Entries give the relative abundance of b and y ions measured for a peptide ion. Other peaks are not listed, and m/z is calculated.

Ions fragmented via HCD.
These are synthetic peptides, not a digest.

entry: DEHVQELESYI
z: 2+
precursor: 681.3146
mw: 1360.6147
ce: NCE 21
data:
  1067.464: 999  # b9
  980.432: 849  # b8
  295.165: 759  # y2
  534.236: 420  # b9 2+
  132.102: 400  # y1
  851.389: 370  # b7
  382.197: 360  # y3
  615.767: 280  # b10 2+
  1230.527: 250  # b10
  490.720: 210  # b8 2+
  738.305: 190  # b6
  511.240: 160  # y4
  609.263: 140  # b5
  426.198: 80  # b7 2+
  481.204: 70  # b4
  624.324: 70  # y5
  382.136: 30  # b3
  753.367: 20  # y6

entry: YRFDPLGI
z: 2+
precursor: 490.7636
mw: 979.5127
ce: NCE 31
data:
  582.267: 999  # b4
  792.404: 559  # b6
  189.123: 549  # y2
  679.320: 500  # b5
  849.425: 390  # b7
  132.102: 310  # y1
  291.637: 70  # b4 2+
  340.164: 60  # b5 2+
  320.172: 40  # b2
  425.216: 30  # b7 2+
  467.240: 30  # b3
  396.706: 20  # b6 2+
  399.260: 20  # y4
  302.207: 10  # y3

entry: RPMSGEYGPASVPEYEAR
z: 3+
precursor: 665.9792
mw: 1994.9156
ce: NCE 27
data:
  764.357: 999  # y6
  382.682: 300  # y6 2+
  878.383: 240  # b8
  523.740: 120  # b10 2+
  488.221: 100  # b9 2+
  567.256: 100  # b11 2+
  1232.573: 100  # b12
  950.458: 90  # y8
  821.361: 80  # b7
  658.298: 60  # b6
  863.426: 60  # y7
  1133.504: 60  # b11
  439.695: 50  # b8 2+
  538.262: 50  # y4
  559.777: 50  # y10 2+
  1046.472: 40  # b10
  667.305: 30  # y5
  246.156: 20  # y2
  432.217: 20  # y7 2+
  616.790: 20  # b12 2+
  1021.495: 20  # y9
  1118.548: 20  # y10

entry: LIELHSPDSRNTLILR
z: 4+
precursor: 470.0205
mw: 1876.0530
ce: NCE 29
data:
  486.801: 999  # y8 2+
  470.260: 589  # y12 3+
  636.357: 559  # y11 2+
  592.841: 360  # y10 2+
  704.886: 280  # y12 2+
  588.664: 250  # y15 3+
  175.119: 180  # y1
  550.969: 180  # y14 3+
  507.955: 110  # y13 3+
  761.428: 110  # y13 2+
  227.175: 90  # b2
  544.315: 60  # y9 2+
  825.950: 30  # y14 2+

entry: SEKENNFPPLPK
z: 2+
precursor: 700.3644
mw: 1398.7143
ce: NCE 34
data:
  244.166: 999  # y2
  551.355: 769  # y5
  147.113: 290  # y1
  1055.552: 160  # y9
  926.509: 140  # y8
  1156.563: 140  # b10
  217.082: 100  # b2
  474.219: 100  # b4
  592.327: 90  # y10 2+
  702.305: 80  # b6
  849.374: 80  # b7
  454.302: 70  # y4
  698.424: 70  # y6
  588.262: 60  # b5
  1183.647: 30  # y10
  345.177: 20  # b3
  425.190: 20  # b7 2+

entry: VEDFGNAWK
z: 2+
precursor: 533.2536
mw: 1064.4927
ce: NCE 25
data:
  837.389: 999  # y7
  229.118: 480  # b2
  966.432: 290  # y8
  722.362: 170  # y6
  575.294: 160  # y5
  344.145: 130  # b3
  333.192: 50  # y2
  147.113: 30  # y1
  404.229: 30  # y3
  518.272: 20  # y4
  483.719: 10  # y8 2+
  491.214: 10  # b4
  733.315: 10  # b7

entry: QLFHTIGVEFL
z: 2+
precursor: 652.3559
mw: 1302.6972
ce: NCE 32
data:
  279.170: 999  # y2
  1025.542: 849  # b9
  132.102: 509  # y1
  896.499: 460  # b8
  797.430: 320  # b7
  740.409: 180  # b6
  448.753: 130  # b8 2+
  526.277: 110  # b4
  627.325: 110  # b5
  399.219: 100  # b7 2+
  1172.610: 90  # b10
  513.274: 70  # b9 2+
  564.303: 70  # y5

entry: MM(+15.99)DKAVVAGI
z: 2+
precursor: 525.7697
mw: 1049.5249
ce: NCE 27
data:
  189.123: 999  # y2
  791.379: 699  # b7
  692.311: 629  # b6
  132.102: 569  # y1
  862.416: 440  # b8
  919.438: 380  # b9
  260.160: 360  # y3
  593.242: 140  # b5
  772.456: 120  # y8
  396.193: 90  # b7 2+
  359.229: 80  # y4
  460.222: 80  # b9 2+
  279.083: 70  # b2
  346.659: 70  # b6 2+
  394.110: 60  # b3
  431.712: 60  # b8 2+
  522.205: 40  # b4

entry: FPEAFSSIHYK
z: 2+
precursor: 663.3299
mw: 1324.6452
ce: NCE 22
data:
  589.796: 999  # y10 2+
  881.452: 270  # y7
  1081.531: 270  # y9
  734.383: 250  # y6
  952.489: 200  # y8
  245.128: 180  # b2
  445.208: 170  # b4
  310.176: 150  # y2
  374.171: 150  # b3
  541.269: 140  # y9 2+
  1016.484: 110  # b9
  447.235: 100  # y3
  147.113: 90  # y1
  592.277: 90  # b5
  508.745: 70  # b9 2+
  647.351: 70  # y5
  1179.547: 50  # b10
  679.309: 30  # b6
  1178.584: 30  # y10
  560.319: 20  # y4

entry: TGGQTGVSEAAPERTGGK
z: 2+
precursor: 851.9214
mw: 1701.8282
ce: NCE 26
data:
  744.400: 999  # y7
  1102.549: 669  # y11
  815.437: 360  # y8
  886.474: 360  # y9
  772.887: 300  # y16 2+
  1258.639: 300  # y13
  959.443: 270  # b11
  601.294: 240  # b7
  344.156: 160  # b4
  680.347: 160  # y14 2+
  1015.517: 150  # y10
  888.406: 130  # b10
  801.398: 110  # y17 2+
  1201.617: 110  # y12
  1359.686: 110  # y14
  518.305: 100  # y5
  445.204: 90  # b5
  817.369: 80  # b9
  261.156: 70  # y3
  362.203: 60  # y4
  688.326: 60  # b8
  778.869: 60  # b17 2+
  502.226: 50  # b6
  1341.639: 30  # b14
  147.113: 20  # y1
  204.134: 20  # y2
  629.823: 20  # y13 2+
  1185.538: 20  # b13
  159.076: 10  # b2

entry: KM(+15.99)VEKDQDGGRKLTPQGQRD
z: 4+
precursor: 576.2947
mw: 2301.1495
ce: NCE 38
data:
  700.337: 999  # y6
  656.858: 978  # y12 2+
  475.226: 893  # y4
  350.672: 765  # y6 2+
  714.371: 584  # y13 2+
  603.284: 500  # y5
  778.400: 489  # y14 2+
  835.914: 436  # y15 2+
  600.310: 266  # y16 3+
  676.347: 255  # y18 3+
  725.359: 244  # y19 3+
  964.483: 244  # y17 2+
  899.961: 223  # y16 2+
  643.324: 191  # y17 3+
  438.241: 138  # y12 3+
  801.385: 128  # y7
  504.249: 106  # b4
  276.138: 85  # b2
  374.189: 85  # b6 2+
  599.836: 85  # y10 2+
  519.269: 74  # y14 3+
  567.298: 74  # b15 3+
  418.204: 64  # y3
  534.947: 64  # b14 3+
  628.347: 64  # y11 2+
  914.469: 64  # y8
  401.196: 53  # y7 2+
  632.344: 53  # b5
  1042.564: 53  # y9
  375.206: 43  # b3
  495.732: 43  # b8 2+
  557.612: 43  # y15 3+
  801.917: 43  # b14 2+
  134.045: 32  # y1
  476.583: 32  # y13 3+
  628.991: 32  # b17 3+
  630.804: 32  # b11 2+
  747.371: 32  # b6
  290.146: 21  # y2
  521.786: 21  # y9 2+

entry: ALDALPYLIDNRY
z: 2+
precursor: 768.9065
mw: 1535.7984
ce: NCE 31
data:
  1053.536: 999  # y8
  371.193: 549  # b4
  300.155: 509  # b3
  452.225: 190  # y3
  185.128: 110  # b2
  527.272: 90  # y8 2+
  484.277: 70  # b5
  680.336: 70  # y5
  567.252: 60  # y4
  793.420: 60  # y6
  956.484: 50  # y7
  1166.620: 50  # y9
  1352.684: 30  # y11
  583.814: 20  # y9 2+
  1237.658: 20  # y10

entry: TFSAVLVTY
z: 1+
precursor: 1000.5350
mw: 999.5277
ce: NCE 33
data:
  506.261: 999  # b5
  407.193: 802  # b4
  249.123: 508  # b2
  619.345: 491  # b6
  283.129: 393  # y2
  336.155: 328  # b3
  182.081: 131  # y1
  718.413: 82  # b7
  382.197: 33  # y3
  819.461: 16  # b8